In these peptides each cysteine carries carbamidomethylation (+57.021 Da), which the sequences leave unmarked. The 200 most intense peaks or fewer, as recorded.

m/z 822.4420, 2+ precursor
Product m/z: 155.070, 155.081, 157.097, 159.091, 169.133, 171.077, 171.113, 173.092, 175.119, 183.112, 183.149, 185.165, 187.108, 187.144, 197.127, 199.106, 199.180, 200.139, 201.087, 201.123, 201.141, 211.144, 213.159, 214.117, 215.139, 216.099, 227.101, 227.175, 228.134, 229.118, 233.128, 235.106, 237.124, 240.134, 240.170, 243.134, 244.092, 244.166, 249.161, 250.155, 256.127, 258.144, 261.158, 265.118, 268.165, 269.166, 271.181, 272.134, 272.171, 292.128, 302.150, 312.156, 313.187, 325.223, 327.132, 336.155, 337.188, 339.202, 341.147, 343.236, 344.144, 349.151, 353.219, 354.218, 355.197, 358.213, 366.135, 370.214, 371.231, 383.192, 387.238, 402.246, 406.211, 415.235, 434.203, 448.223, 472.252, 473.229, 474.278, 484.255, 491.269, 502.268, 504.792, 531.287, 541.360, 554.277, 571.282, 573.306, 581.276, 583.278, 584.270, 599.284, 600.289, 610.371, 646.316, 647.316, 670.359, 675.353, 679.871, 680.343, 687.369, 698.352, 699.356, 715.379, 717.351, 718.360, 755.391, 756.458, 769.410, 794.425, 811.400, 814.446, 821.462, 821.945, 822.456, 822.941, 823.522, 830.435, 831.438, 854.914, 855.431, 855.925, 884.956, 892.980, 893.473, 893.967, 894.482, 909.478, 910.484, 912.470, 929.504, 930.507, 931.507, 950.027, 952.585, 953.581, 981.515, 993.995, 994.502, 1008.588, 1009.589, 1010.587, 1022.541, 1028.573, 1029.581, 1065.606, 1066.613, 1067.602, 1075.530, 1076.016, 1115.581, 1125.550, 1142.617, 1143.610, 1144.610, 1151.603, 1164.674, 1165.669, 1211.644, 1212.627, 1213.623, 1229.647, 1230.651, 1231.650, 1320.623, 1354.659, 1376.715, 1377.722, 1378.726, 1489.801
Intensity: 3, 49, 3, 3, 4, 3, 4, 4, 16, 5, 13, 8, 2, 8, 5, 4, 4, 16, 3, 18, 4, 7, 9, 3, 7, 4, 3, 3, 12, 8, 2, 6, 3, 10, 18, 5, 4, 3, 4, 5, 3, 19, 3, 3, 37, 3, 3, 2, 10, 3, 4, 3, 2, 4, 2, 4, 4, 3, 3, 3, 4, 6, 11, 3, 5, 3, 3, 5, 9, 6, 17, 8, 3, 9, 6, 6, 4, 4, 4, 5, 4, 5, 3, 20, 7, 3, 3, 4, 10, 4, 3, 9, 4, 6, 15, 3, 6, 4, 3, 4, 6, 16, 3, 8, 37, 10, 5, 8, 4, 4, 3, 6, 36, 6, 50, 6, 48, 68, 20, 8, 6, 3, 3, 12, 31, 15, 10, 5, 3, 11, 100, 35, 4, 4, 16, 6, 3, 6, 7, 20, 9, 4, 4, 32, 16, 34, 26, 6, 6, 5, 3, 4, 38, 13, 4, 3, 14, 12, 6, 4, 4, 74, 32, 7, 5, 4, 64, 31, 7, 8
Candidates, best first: {"GPIFSNVVLADEINR": "99%"}
Monoisotopic mass: 1642.8679 Da | Mass error: +1.0 ppm | Share of listed intensity explained: 55% | Backbone bonds with an ion: 12 of 14 | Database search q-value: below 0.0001 | Protein: AAA+ ATPase domain-containing protein (aq_240, O66604) | Organism: Aquifex aeolicus | Neutral mass: 1642.869 Da | Order not shown by the fragments: G1-P2, I13-N14
Fragment assignments:
mz,ion
155.08,b2
175.12,y1
183.15,int(PI-CO)
185.17,int(VL-CO)
200.14,int(IN-CO)
201.14,int(IN-CO) M+1
211.14,int(PI)
213.16,int(VL)
214.12,int(NV)
215.14,int(EI-CO)
228.13,int(IN)
235.11,int(FS)
240.17,a3
243.13,int(EI)
250.16,b3-H2O
261.16,int(IF)
268.17,b3
269.17,b3 M+1
272.13,y2-NH3
313.19,int(NVV)
349.15,int(FSN)
358.21,int(PIF)
387.24,a4
402.25,y3
415.24,b4
484.26,b5-H2O
502.27,b5
531.29,y4
599.28,b6-NH3
600.29,b6-NH3 M+1
646.32,y5
647.32,y5 M+1
680.34,y12-NH3(2+)
698.35,b7-NH3
699.36,b7-NH3 M+1
715.38,b7
717.35,y6
718.36,y6 M+1
814.45,b8
830.44,y7
831.44,y7 M+1
912.47,y8-NH3
929.50,y8
930.51,y8 M+1
931.51,y8 M+2
1028.57,y9
1029.58,y9 M+1
1142.62,y10
1211.64,y11-H2O
1212.63,y11-NH3
1213.62,y11-NH3 M+1
1229.65,y11
1230.65,y11 M+1
1231.65,y11 M+2
1376.72,y12
1377.72,y12 M+1
1378.73,y12 M+2
1489.80,y13

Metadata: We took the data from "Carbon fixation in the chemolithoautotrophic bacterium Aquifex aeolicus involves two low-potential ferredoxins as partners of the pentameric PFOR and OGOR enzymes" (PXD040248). Sample organism: Aquifex aeolicus. Sample details: strain: VF5; material: cells; medium: SME mineral medium with thiosulfate under H2/CO2; time: late exponential phase; extract: total protein extract (5% SDS), S-Trap digestion. Protease used: trypsin. The mass spectrometer used was Q Exactive, with HCD as the fragmentation method.